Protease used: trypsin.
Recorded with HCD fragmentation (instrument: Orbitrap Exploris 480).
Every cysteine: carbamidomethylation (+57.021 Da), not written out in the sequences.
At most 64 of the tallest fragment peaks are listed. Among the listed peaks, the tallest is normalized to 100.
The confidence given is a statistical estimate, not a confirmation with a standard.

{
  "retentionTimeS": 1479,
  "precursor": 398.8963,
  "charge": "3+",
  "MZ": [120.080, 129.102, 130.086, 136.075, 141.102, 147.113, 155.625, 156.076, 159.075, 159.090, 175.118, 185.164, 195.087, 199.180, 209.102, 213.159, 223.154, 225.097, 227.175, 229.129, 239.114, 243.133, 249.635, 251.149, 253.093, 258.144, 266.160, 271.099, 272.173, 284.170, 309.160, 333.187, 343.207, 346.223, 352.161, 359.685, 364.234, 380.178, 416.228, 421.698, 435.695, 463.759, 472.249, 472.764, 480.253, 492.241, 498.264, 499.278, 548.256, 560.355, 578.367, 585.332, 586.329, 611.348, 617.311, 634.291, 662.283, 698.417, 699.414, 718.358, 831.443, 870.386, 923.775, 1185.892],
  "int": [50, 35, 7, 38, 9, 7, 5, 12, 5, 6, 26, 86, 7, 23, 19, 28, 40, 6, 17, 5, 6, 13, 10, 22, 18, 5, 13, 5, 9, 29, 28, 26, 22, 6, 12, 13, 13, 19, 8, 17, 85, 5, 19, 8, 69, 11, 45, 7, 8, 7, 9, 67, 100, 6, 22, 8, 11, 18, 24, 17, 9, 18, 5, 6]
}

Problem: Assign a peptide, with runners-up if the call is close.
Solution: HIILTHFSAR
Estimated confidence: very strong, 99%
Other contenders: n/a

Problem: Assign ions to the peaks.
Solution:
mz,ion
175.12,y1
333.19,y3
480.25,y4
617.31,y5
309.16,y5(2+)
718.36,y6
359.69,y6(2+)
831.44,y7
416.23,y7(2+)
472.76,y8(2+)
251.15,b2
364.23,b3
578.37,b5
229.13,y2-NH3
463.76,y8-H2O(2+)
346.22,b3-H2O
560.36,b5-H2O
223.15,a2
120.08,imm(F)

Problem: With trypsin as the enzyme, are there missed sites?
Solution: Zero.

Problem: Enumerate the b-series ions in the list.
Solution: b2, b3 and b5.